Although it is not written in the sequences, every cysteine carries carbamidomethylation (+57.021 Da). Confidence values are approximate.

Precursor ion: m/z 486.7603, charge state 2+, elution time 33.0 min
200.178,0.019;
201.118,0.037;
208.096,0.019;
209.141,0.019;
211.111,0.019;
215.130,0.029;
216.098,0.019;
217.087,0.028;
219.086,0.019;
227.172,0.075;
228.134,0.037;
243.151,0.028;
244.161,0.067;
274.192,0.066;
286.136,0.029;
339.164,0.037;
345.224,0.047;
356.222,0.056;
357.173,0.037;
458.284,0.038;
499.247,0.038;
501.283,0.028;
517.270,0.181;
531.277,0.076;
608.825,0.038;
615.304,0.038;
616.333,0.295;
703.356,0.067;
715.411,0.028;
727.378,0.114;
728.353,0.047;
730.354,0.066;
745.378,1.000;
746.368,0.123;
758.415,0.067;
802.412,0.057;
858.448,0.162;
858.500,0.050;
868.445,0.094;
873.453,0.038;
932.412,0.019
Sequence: NLEVQDVR
Assignment confidence: high
PTMs: none
Elemental formula: C40H69N13O15
Intensity explained: 60%
Bonds covered: 5 of 7
Neutral mass: 971.506 Da
Peak identities: 274.192 y2; 517.270 y4; 616.333 y5; 745.378 y6; 858.448 y7; 228.134 b2; 357.173 b3; 727.378 y6-H2O; 728.353 y6-NH3; 211.111 b2-NH3; 339.164 b3-H2O

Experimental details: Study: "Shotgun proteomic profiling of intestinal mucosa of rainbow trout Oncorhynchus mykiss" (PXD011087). This sample is of Oncorhynchus mykiss origin. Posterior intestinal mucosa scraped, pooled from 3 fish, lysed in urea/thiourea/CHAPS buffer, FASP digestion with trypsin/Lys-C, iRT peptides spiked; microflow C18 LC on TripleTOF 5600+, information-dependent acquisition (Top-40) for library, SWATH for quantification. Sample details: material: posterior intestinal mucosa; treatment: mock exposure (sterile tryptic soya broth); time: 3 days post exposure; extract: FASP tryptic digest. Protein digestion was performed with trypsin. The instrument in this experiment was TripleTOF 5600.